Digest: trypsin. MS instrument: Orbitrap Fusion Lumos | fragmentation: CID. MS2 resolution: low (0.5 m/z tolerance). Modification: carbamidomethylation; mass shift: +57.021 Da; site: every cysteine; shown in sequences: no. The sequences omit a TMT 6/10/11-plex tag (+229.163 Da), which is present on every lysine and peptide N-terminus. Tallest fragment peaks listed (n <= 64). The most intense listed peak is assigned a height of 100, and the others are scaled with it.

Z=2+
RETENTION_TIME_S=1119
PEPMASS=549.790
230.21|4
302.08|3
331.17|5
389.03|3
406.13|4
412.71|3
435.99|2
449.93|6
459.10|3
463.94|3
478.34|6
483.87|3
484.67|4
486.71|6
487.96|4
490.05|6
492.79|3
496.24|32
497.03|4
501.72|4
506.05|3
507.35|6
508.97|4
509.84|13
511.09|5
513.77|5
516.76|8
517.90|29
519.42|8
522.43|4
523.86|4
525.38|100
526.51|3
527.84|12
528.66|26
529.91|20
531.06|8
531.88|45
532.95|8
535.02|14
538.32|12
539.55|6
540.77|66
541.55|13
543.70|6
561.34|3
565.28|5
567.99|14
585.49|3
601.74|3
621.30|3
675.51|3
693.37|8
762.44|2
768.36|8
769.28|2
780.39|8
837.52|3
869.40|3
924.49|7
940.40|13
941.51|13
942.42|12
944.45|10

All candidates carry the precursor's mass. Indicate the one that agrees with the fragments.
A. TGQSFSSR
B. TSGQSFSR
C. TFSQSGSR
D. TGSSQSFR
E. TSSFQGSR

Selected: C, TFSQSGSR. Count of matched b and y ions: 6 for A, 5 for B, 10 for C, 3 for D and 5 for E.

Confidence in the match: 0.99
Peak identities:
m/z 540.77: parent-H2O++
m/z 693.37: b4
m/z 768.36: y7
m/z 780.39: b5
m/z 924.49: b7
m/z 478.34: b2
m/z 331.17: b1
m/z 565.28: b3
m/z 406.13: y4
m/z 837.52: b6
m/z 621.30: y6
m/z 675.51: b4-H2O
m/z 762.44: b5-H2O
m/z 769.28: y7 isotope